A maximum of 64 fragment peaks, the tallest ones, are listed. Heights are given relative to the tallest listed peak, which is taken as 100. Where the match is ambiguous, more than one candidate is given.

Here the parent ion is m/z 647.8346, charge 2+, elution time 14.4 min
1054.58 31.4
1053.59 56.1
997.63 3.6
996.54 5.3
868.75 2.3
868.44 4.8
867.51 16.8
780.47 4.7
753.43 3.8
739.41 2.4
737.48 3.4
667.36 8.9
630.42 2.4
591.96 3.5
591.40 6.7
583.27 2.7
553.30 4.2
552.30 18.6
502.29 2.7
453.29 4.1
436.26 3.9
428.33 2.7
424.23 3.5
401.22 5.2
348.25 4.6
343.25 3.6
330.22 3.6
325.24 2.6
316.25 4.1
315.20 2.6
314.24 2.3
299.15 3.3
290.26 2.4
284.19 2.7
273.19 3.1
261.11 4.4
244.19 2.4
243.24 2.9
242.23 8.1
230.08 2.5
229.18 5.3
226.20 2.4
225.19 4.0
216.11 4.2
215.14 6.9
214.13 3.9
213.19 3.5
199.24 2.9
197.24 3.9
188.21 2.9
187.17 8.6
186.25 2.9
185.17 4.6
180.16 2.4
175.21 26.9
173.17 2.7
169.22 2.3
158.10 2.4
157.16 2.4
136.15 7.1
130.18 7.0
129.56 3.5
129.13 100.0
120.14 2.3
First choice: LKGESIDVYDR
Certainty: firm
Elemental formula: C56H91N15O20
Precursor mass error: -1.4 ppm
Bonds covered: 10 of 10
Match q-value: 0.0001
From protein: Dolichyl-diphosphooligosaccharide--protein glycosyltransferase subunit 1 (Rpn1, A0A7M6UGK8)
Protein's organism: Apis mellifera
Precursor neutral mass: 1293.655 Da
Order not shown by the fragments: none
Fragment annotation: 175.21 = y1, 290.26 = y2, 453.29 = y3, 552.30 = y4, 667.36 = y5, 780.47 = y6, 867.51 = y7, 996.54 = y8, 1053.59 = y9, 591.40 = y10++, 242.23 = b2, 428.33 = b4, 157.16 = y1-H2O, 273.19 = y2-NH3, 436.26 = y3-NH3, 225.19 = b2-NH3, 136.15 = Y immonium, 553.30 = y4 isotope, 868.44 = y7 isotope, 997.63 = y8 isotope, 1054.58 = y9 isotope

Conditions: Species: Apis mellifera. Proteolytic enzyme: trypsin. Peptides were fragmented with HCD and the spectra were recorded on Orbitrap Exploris 240. Fragments were measured at unit resolution, so match them within 0.5 m/z.